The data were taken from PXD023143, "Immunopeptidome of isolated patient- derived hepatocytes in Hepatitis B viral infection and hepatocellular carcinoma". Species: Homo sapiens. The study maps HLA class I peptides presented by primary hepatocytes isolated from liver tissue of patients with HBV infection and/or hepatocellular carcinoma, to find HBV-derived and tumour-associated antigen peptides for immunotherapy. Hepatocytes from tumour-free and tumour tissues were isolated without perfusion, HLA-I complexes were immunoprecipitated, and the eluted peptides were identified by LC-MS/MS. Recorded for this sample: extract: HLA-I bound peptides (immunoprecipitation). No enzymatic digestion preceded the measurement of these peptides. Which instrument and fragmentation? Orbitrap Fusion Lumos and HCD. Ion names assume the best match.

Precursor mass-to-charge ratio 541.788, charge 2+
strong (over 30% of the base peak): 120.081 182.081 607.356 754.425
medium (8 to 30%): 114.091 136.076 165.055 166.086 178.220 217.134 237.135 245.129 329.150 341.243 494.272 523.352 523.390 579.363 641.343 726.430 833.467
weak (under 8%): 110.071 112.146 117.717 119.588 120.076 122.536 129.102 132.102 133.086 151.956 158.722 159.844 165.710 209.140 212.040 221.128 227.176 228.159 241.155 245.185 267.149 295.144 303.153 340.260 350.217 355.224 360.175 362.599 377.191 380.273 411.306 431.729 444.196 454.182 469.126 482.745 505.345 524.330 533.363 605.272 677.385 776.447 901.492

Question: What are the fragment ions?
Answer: 120.081 immonium F, 754.425 b7, 607.356 b6, 182.081 y1, 329.150 y2, 136.076 immonium Y, 494.272 b5, 726.430 a7, 237.135 b2, 579.363 a6, 901.492 b8, 267.149 int FF-CO, 209.140 a2, 110.071 immonium H, 350.217 b3, 295.144 int FF

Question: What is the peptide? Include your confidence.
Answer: HVISGIFFY, 0.99